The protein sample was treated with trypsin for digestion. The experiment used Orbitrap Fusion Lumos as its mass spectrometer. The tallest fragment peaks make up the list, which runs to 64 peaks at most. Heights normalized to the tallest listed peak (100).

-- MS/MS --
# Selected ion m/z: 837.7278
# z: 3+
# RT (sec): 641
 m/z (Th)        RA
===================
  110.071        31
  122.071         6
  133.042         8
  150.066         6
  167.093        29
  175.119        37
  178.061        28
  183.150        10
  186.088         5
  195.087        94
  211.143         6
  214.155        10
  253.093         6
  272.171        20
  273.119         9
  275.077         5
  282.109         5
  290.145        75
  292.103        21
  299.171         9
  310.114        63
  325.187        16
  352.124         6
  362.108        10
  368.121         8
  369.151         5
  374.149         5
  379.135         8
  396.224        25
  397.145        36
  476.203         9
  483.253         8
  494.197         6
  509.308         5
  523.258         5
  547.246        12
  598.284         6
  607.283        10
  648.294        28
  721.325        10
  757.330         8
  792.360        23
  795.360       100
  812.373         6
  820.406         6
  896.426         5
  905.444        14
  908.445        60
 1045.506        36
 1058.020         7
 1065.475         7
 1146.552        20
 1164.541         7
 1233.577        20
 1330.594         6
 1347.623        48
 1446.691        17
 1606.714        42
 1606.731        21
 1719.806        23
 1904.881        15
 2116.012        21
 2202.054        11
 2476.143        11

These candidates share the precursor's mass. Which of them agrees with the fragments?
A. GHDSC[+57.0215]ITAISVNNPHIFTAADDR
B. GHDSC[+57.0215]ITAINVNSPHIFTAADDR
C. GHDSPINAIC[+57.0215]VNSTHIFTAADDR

C, that is, GHDSPINAIC[+57.0215]VNSTHIFTAADDR. b and y ions matched in the spectrum: 14 for A, 14 for B and 27 for C.

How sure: secure, 99%
Matched peaks: [(795.360, "y7"), (195.087, "b2"), (290.145, "y2"), (310.114, "b3"), (908.445, "y8"), (1347.623, "y12"), (175.119, "y1"), (397.145, "b4"), (1045.506, "y9"), (110.071, "Imm-H"), (167.093, "a2"), (648.294, "y6"), (396.224, "int PINA"), (1719.806, "y15"), (792.360, "b8"), (292.103, "b3-H2O"), (1606.731, "y14"), (1233.577, "y11"), (1146.552, "y10"), (1446.691, "y13"), (325.187, "int PIN"), (1904.881, "y17"), (905.444, "b9"), (547.246, "y5"), (2202.054, "y20"), (607.283, "b6"), (721.325, "b7"), (183.150, "int PI-CO"), (273.119, "y2-NH3"), (299.171, "int INA"), (133.042, "Imm-C(cam)"), (379.135, "b4-H2O"), (1058.020, "y19++"), (1065.475, "b10"), (1164.541, "b11"), (253.093, "int HD"), (494.197, "b5"), (1330.594, "y12-NH3"), (211.143, "int PI"), (369.151, "a4"), (186.088, "int NA"), (374.149, "int C[+57.0215]VN"), (509.308, "int PINAI"), (523.258, "y9++")]